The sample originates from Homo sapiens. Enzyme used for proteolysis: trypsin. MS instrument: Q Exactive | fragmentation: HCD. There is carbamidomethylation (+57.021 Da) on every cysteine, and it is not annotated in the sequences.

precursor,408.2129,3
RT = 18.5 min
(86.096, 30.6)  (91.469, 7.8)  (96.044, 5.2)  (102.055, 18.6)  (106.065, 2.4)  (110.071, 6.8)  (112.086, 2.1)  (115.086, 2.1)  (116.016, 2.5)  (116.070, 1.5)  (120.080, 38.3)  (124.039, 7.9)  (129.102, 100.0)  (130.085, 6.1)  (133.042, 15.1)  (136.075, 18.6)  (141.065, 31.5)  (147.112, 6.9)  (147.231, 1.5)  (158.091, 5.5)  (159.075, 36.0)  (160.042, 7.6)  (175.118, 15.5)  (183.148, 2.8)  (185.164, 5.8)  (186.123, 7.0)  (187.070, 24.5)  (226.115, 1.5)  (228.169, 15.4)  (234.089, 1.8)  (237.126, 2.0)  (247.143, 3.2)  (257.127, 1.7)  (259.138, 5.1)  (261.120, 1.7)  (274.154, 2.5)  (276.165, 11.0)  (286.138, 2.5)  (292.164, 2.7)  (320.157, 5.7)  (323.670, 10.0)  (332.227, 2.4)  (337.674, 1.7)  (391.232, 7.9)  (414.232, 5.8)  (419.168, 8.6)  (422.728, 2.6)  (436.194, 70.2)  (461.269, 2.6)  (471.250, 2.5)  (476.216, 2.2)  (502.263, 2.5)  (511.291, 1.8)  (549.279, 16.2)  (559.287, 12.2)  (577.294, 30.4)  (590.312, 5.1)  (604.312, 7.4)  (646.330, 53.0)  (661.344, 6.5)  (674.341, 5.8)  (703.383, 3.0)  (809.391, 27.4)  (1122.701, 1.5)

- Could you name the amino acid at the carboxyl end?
  Residue: arginine (R).

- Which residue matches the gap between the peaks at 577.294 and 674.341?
  Gap of 97.047 observed, consistent with residue mass 97.053 for proline (P).

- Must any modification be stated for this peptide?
  None.

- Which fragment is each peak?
  175.118 [y1 +R], 276.165 [y2 +T], 436.194 [y3 +C], 549.279 [y4 +L], 646.330 [y5 +P], 323.670 [y5^2+], 809.391 [y6 +Y], 187.070 [b2 +GE], 286.138 [b3 +V], 414.232 [b4 +K], 577.294 [b5 +Y], 674.341 [b6 +P], 337.674 [b6^2+], 158.091 [y1-NH3], 259.138 [y2-NH3], 419.168 [y3-NH3], 559.287 [b5-H2O], 159.075 [a2], 228.169 [VK internal], 261.120 [YP internal], 292.164 [KY internal], 391.232 [VKY internal], 86.096 [imm. L/I], 102.055 [imm. E], 112.086 [imm. R-NH3], 133.042 [imm. C(cam)], 136.075 [imm. Y]

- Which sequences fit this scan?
  GEVKYPLCTR, probability 99%